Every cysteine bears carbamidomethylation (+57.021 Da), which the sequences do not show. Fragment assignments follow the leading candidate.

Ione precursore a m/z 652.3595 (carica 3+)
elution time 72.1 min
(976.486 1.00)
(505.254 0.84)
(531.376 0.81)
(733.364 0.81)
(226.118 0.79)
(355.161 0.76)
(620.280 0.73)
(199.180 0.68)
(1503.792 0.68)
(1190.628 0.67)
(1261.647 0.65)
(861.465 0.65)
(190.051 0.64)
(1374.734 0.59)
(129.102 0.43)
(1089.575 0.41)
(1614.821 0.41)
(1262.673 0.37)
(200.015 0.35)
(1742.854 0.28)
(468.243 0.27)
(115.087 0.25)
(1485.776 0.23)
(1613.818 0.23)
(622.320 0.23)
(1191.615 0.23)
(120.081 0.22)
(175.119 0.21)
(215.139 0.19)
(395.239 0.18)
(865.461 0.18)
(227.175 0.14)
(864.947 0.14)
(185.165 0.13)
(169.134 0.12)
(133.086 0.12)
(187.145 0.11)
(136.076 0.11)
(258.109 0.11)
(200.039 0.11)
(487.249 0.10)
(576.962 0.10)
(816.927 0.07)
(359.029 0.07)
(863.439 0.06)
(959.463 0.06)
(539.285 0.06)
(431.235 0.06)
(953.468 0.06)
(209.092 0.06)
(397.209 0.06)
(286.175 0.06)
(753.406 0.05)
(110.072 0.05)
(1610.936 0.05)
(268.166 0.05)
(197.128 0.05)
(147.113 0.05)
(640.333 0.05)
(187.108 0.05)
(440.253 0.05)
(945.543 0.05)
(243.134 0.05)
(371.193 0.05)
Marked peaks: 175.119 [y1] | 187.145 [internal TI-CO] | 197.128 [internal TI-H2O] | 199.180 [a2] | 215.139 [internal TI] | 226.118 [internal PQ] | 227.175 [b2] | 243.134 [internal EI] | 258.109 [internal QE] | 268.166 [internal IAT-H2O] | 286.175 [internal IAT] | 355.161 [internal PQE] | 371.193 [internal QEI] | 431.235 [y7++] | 468.243 [internal LPQE] | 505.254 [y4] | 539.285 [internal PQEIA] | 620.280 [y5] | 622.320 [y11-H2O++] | 640.333 [internal PQEIAT] | 733.364 [y6] | 861.465 [y7] | 864.947 [y15++] | 959.463 [y8-NH3] | 976.486 [y8] | 1089.575 [y9] | 1190.628 [y10] | 1261.647 [y11] | 1374.734 [y12] | 1485.776 [y13-H2O] | 1503.792 [y13] | 1613.818 [y14-H2O] | 1614.821 [y14-NH3]
Assignment: LLPQEIATIDKLDCGLR
Confidence: high
Formula: C85H147N23O27S | Backbone bonds with an ion: 12 of 16 | Neutral mass: 1954.057 Da | Residues whose order the peaks leave open: P3-Q4, C14-L16

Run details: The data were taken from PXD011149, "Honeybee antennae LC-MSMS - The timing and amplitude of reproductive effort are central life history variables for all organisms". The sample was sourced from Apis mellifera. The peptides result from digestion with trypsin. Data were collected on Q Exactive.